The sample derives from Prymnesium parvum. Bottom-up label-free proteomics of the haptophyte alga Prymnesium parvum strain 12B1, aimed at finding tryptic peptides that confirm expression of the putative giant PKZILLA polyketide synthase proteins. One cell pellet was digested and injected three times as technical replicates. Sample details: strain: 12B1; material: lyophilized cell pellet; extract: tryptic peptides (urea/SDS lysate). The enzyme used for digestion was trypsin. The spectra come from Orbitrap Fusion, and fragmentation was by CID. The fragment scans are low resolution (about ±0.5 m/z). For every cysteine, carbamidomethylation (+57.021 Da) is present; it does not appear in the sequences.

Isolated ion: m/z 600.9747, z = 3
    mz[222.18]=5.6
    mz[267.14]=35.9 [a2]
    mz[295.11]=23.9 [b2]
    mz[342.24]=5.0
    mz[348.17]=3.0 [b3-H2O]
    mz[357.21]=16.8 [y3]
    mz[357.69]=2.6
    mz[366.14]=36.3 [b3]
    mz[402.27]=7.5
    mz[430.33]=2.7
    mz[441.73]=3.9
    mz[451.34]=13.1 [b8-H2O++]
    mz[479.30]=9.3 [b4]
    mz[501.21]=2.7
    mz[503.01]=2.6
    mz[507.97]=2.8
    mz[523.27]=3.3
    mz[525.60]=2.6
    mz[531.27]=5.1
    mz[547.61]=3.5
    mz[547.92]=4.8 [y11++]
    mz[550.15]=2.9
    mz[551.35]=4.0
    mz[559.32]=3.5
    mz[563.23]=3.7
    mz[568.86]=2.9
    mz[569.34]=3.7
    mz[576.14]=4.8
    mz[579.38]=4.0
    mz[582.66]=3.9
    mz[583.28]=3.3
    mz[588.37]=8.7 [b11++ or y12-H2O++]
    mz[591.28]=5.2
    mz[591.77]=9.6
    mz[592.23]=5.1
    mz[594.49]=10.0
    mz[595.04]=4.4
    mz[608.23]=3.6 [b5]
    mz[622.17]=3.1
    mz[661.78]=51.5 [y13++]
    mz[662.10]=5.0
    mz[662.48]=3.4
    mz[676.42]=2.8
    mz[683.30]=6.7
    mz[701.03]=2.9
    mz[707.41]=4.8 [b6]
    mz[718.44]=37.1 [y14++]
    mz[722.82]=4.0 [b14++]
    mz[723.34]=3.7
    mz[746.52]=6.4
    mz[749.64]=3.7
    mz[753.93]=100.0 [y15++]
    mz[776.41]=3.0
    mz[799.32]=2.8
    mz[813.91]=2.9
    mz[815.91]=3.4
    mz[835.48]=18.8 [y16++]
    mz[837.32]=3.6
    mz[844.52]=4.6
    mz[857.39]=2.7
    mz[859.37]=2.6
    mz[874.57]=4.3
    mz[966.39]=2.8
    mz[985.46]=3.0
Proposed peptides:
* MYAIEVPDGAKPGDPIK (98%)
Modifications: none; Formula: C81H129N19O25S; Monoisotopic mass: 1799.9128 Da; Precursor mass error: -5.8 ppm; Matched intensity: 66%; Bonds covered: 7 of 16; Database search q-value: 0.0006; Protein match: PH domain-containing protein (AB1Y20_014617, A0AB34ICK0); Protein positions: 1-17; Residues whose order the peaks leave open: P7-D14, P15-K17